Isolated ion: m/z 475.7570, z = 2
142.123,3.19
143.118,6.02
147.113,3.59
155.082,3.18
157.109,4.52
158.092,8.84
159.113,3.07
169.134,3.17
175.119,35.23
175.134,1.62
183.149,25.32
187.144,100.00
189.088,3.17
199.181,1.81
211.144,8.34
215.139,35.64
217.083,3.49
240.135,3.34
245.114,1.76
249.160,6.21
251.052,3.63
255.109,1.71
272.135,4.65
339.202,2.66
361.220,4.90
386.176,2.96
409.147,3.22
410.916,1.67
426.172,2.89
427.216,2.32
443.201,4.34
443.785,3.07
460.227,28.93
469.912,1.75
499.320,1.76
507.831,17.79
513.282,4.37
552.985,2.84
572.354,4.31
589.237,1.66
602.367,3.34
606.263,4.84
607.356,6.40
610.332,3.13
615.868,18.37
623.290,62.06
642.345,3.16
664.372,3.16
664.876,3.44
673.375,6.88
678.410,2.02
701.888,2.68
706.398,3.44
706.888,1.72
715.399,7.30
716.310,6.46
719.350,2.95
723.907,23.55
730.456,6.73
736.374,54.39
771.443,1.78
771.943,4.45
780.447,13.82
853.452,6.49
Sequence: TLIYGNNR 0.99
Modifications: none | Molecular formula: C41H67N13O13 | Monoisotopic mass: 949.4981 Da | Intensity explained: 57% | Bond coverage: 4 of 7 | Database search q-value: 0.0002 | Taxon: Equus caballus | Precursor neutral mass: 949.499 Da | Order not shown by the fragments: T1-L2, G5-N7
Fragment assignments: {"a2": 187.144, "y5": 623.290, "y6": 736.374, "b2": 215.139, "y1": 175.119, "y4": 460.227, "y1-NH3": 158.092, "y5-NH3": 606.263, "y2-NH3": 272.135, "y1-H2O": 157.109, "y4-NH3": 443.201, "y3-NH3": 386.176, "y6-NH3": 719.350}

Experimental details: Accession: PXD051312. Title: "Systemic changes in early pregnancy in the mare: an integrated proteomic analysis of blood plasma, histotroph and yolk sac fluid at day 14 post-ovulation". Species: Equus caballus. The study examines systemic proteome changes in early equine pregnancy by comparing blood plasma from pregnant and non-pregnant Thoroughbred mares at day 14 after ovulation. Plasma results were aligned with proteomes of uterine fluid (histotroph) and conceptus yolk sac fluid from 14-day pregnant mares. Digestion of the proteins employed trypsin. Fragment ions were generated by HCD.